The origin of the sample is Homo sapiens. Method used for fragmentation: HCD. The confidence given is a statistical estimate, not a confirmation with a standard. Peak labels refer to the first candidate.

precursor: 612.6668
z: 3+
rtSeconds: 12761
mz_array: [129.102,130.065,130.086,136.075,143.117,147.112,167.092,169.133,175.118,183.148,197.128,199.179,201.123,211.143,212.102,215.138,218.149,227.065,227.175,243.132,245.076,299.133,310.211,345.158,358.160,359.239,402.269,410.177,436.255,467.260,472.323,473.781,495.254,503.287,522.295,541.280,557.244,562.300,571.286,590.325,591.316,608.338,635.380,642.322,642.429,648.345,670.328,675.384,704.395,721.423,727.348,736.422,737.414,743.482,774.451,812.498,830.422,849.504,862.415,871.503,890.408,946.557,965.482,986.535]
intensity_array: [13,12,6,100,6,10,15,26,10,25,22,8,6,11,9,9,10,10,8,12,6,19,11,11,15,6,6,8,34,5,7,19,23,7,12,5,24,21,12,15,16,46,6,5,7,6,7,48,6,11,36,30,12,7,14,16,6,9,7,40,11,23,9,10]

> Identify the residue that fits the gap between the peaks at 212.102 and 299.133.
That is a gap of 87.031, so it matches serine (S) (residue mass 87.032).

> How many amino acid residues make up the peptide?
Peptide length = 17 residues.

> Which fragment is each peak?
- y1 +K, 147.112
- y2 +A, 218.149
- y4 +AL, 402.269
- y5 +C(+57.02), 562.300
- y6 +L, 675.384
- y7 +V, 774.451
- y8 +P, 871.503
- y8++, 436.255
- y9 +D, 986.535
- b2 +PN, 212.102
- b3 +S, 299.133
- b5 +PV, 495.254
- b6 +L, 608.338
- b7 +L, 721.423
- b9 +ED, 965.482
- y1-H2O, 129.102
- y1-NH3, 130.086
- y2-NH3, 201.123
- b6-H2O, 590.325
- b6-NH3, 591.316
- b7-NH3, 704.395
- a5, 467.260
- internal PVL, 310.211
- internal LC(+57.02)A, 345.158
- internal LED, 358.160
- internal PVLC(+57.02)A, 541.280

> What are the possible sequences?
{"PNSPVLLEDPVLC(+57.02)ALAK": 0.99}

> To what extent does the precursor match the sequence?
Error in ppm: -4.2 (calculated m/z 612.6694).

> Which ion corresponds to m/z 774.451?
The peak at m/z 774.451 is assigned to y7, which represents the last 7 residues (VLCALAK), charge 1+.

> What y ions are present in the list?
y1, y2, y4, y5, y6, y7, y8 and y9.

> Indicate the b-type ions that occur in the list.
b2, b3, b5, b6, b7 and b9.